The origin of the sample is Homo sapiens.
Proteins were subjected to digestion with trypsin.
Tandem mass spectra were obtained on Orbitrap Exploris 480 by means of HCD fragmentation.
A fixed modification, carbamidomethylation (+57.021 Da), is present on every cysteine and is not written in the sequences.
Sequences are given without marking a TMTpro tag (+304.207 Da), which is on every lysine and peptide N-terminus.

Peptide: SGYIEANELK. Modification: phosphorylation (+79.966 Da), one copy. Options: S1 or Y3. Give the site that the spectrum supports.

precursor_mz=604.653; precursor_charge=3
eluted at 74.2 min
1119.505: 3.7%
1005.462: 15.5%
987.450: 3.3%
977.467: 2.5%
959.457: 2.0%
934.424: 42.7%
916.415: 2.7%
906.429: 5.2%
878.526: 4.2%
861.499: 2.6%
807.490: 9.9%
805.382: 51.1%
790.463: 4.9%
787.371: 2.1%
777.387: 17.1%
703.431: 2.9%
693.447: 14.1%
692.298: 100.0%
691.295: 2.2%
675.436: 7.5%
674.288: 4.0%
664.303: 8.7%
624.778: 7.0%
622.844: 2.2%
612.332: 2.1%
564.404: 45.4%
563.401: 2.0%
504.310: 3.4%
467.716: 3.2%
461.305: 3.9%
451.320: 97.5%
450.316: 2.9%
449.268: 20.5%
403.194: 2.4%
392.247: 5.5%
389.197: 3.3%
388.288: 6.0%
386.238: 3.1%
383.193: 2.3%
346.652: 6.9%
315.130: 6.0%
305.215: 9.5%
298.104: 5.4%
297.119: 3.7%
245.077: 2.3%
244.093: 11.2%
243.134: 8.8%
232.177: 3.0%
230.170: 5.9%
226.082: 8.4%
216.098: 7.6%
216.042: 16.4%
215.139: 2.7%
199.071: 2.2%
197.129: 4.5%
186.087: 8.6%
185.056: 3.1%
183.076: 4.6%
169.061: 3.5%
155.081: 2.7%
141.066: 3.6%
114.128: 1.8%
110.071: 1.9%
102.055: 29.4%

Placement on Y3 fits b1 at 392.247 and b2 at 449.268; placement on S1 does not. The modification sits at Y3, so the peptide is SGY(ph)IEANELK.

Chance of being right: 0.99
Ion assignments: [(102.055, "immonium E"), (186.087, "internal AN"), (215.139, "internal IE-CO"), (216.042, "immonium Y(ph)"), (216.098, "internal NE-CO"), (226.082, "internal NE-H2O"), (243.134, "internal IE"), (244.093, "internal NE"), (297.119, "internal EAN-H2O"), (305.215, "tag ion"), (315.130, "internal EAN"), (392.247, "b1"), (449.268, "b2"), (451.320, "y1"), (564.404, "y2"), (664.303, "a3"), (674.288, "b3-H2O"), (675.436, "y3-H2O"), (692.298, "b3"), (693.447, "y3"), (777.387, "a4"), (787.371, "b4-H2O"), (790.463, "y4-NH3"), (805.382, "b4"), (807.490, "y4"), (861.499, "y5-NH3"), (878.526, "y5"), (906.429, "a5"), (916.415, "b5-H2O"), (934.424, "b5"), (977.467, "a6"), (987.450, "b6-H2O"), (1005.462, "b6"), (1119.505, "b7")]